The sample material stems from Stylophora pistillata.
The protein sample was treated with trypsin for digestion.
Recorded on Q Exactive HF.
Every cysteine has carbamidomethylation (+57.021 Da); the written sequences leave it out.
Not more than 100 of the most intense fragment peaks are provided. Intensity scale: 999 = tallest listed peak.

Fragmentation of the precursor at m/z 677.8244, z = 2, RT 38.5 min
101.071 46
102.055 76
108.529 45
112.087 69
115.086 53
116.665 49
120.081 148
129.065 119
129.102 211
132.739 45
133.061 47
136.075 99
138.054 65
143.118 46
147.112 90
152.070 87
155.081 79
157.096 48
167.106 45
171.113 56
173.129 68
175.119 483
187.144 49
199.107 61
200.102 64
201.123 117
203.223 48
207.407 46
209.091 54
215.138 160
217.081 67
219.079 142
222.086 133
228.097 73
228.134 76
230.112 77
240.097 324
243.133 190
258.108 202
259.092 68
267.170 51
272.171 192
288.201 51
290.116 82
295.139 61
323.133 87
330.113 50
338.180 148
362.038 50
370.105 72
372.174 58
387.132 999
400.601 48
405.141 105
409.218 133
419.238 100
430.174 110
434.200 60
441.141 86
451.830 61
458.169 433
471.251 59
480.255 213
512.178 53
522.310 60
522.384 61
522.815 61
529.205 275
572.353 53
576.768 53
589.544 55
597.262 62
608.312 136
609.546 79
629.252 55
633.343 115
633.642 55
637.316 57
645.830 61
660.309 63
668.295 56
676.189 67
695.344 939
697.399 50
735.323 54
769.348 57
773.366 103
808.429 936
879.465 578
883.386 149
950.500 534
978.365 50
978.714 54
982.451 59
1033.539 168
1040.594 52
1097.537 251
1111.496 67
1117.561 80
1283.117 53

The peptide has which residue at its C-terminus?
Arginine, written R.

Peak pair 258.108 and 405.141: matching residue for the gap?
The peaks are 147.033 apart, matching methionine (M) with oxidation with residue mass 147.035.

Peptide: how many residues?
The peptide is 12 residues long.

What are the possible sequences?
{"EQM[Oxidation]AALSQAAYR": 0.99}

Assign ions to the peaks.
m/z 101.071: Q immonium
m/z 102.055: a1
m/z 112.087: R-NH3 immonium
m/z 136.075: Y immonium
m/z 173.129: int LS-CO
m/z 175.119: y1
m/z 200.102: int QA
m/z 201.123: int LS
m/z 219.079: int M[Oxidation]A
m/z 230.112: a2
m/z 240.097: b2-H2O
m/z 258.108: b2
m/z 290.116: int M[Oxidation]AA
m/z 338.180: y2
m/z 387.132: b3-H2O
m/z 405.141: b3
m/z 409.218: y3
m/z 434.200: int QAAY
m/z 458.169: b4-H2O
m/z 480.255: y4
m/z 529.205: b5-H2O
m/z 608.312: y5
m/z 695.344: y6
m/z 808.429: y7
m/z 879.465: y8
m/z 950.500: y9
m/z 1033.539: y10-CH4SO
m/z 1097.537: y10

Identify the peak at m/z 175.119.
The ion y1 gives the peak at m/z 175.119; it corresponds to the last residue (R), charge 1+.